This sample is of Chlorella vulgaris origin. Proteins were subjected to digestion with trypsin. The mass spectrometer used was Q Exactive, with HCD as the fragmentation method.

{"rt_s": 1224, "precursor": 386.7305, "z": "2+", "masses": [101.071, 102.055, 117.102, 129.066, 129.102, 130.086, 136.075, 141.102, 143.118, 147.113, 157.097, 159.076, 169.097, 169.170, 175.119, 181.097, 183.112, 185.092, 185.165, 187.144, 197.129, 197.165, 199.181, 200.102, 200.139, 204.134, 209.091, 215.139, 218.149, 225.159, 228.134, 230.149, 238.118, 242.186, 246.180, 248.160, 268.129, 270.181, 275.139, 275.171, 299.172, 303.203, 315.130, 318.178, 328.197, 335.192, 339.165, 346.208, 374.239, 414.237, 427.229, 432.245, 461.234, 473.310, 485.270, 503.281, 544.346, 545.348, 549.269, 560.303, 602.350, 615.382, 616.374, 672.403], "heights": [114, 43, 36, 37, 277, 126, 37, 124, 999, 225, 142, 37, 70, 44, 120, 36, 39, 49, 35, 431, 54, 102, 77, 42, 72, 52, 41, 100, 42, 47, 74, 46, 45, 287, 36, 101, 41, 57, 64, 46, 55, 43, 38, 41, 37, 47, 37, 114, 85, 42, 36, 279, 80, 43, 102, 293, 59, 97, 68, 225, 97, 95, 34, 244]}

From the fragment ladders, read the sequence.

Neutral precursor mass: 771.446 Da, from m/z 386.7305 at charge 2+.

y ladder as read from the C-terminus, with water plus a proton (19.018) as the base:
y1 147.113: +128.095 = K
y2 248.160: +101.047 = T
y3 335.192: +87.032 = S
y4 432.245: +97.053 = P
y5 503.281: +71.036 = A
y6 602.350: +99.069 = V
From the final y ion to the full peptide (MH+): 170.10 = L/I with the terminal +57.02

The sequence assigned to this spectrum is (+57.02)-LVAPSTK, and its computed mass is 771.449 Da. Note that the steps do not separate L from I.

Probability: 85%
Labelled peaks: y1-18 (129.10), y1-17 (130.09), int. AP-28 (141.10), a1 (143.12), y1 (147.11), int. PS-28 (157.10), int. AP (169.10), int. PS (185.09), y2-18 (230.15), a2 (242.19), y2 (248.16), b2 (270.18), y3 (335.19), y4-18 (414.24), y4 (432.25), y5-18 (485.27), y5 (503.28), y6 (602.35)